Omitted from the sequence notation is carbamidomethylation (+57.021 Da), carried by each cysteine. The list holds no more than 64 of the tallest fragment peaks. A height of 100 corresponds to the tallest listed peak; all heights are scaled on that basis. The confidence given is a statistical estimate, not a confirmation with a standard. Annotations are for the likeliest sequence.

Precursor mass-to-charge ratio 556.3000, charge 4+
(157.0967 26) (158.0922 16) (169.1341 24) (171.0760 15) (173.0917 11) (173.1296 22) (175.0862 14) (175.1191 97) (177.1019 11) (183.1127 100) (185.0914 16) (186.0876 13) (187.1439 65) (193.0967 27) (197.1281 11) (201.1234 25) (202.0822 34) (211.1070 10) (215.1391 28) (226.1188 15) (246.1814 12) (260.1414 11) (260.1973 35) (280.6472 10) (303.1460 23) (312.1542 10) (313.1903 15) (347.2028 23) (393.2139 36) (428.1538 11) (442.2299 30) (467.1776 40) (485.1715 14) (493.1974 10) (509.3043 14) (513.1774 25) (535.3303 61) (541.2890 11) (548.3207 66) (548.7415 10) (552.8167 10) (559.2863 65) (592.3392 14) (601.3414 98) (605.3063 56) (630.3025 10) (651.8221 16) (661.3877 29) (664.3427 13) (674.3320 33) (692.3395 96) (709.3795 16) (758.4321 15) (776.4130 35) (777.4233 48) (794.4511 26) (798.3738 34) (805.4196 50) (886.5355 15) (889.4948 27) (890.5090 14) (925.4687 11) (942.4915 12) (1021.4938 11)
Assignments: 157.0967 (b1), 260.1973 (y2), 509.3043 (y9^2+), 552.8167 (y10^2+), 592.3392 (y11-H2O^2+), 601.3414 (y11^2+), 605.3063 (b4), 661.3877 (y6), 664.3427 (a5), 674.3320 (b5-H2O), 692.3395 (b5), 709.3795 (y13^2+), 776.4130 (y7), 777.4233 (a6), 805.4196 (b6), 889.4948 (y8), 1021.4938 (b8)
Ranked matches:
1) (carb)-IRYESLTDPSKLDSGKELK - 99%
Elemental formula: C96H160N26O34 | Monoisotopic mass: 2221.1590 Da | Matched intensity: 34% | Backbone bonds with an ion: 11 of 18 | Observed mass: 2221.171 Da | Stretches of unproven order: R2-E4, T7-D8, S14-E17, L18-K19

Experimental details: The specimen is from Homo sapiens. The peptides result from digestion with trypsin. MS2 fragmentation method: HCD.